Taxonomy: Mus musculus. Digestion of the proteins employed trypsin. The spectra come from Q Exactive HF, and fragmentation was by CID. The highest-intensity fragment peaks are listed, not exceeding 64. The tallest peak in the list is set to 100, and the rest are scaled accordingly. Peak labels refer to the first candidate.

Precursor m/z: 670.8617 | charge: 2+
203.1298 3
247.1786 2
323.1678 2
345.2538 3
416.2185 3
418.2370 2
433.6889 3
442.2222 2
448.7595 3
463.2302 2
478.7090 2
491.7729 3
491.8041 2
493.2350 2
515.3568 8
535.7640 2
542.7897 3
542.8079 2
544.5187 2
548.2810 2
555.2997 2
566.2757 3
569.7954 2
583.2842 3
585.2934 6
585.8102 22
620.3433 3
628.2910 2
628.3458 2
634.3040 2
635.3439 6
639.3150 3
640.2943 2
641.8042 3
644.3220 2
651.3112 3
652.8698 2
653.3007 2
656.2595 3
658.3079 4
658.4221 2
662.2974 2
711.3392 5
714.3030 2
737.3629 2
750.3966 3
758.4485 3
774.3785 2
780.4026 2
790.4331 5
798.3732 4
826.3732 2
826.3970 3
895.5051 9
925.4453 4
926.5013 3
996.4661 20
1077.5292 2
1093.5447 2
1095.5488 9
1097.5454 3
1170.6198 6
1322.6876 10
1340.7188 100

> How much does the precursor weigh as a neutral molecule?
1339.709 Da, found by subtracting 1.00728 from the m/z and multiplying the difference by 2.

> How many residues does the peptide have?
The peptide is 13 residues long.

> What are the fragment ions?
{"1340.7188": "p", "585.8102": "y11 2+", "996.4661": "b10", "895.5051": "y8", "1095.5488": "b11", "515.3568": "y5", "635.3439": "y12 2+", "1170.6198": "y11", "711.3392": "b7", "798.3732": "a8", "583.2842": "b6", "433.6889": "b9-NH3 2+", "345.2538": "y3", "491.7729": "y9 2+", "758.4485": "y7", "1077.5292": "b11-H2O", "548.2810": "b11 2+", "826.3732": "b8"}

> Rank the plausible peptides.
AVSTSHQN[Deamidated]GLVVK
P(correct): 0.99

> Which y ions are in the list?
y3, y5, y7, y8, y9, y11 and y12.

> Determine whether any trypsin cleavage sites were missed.
Zero.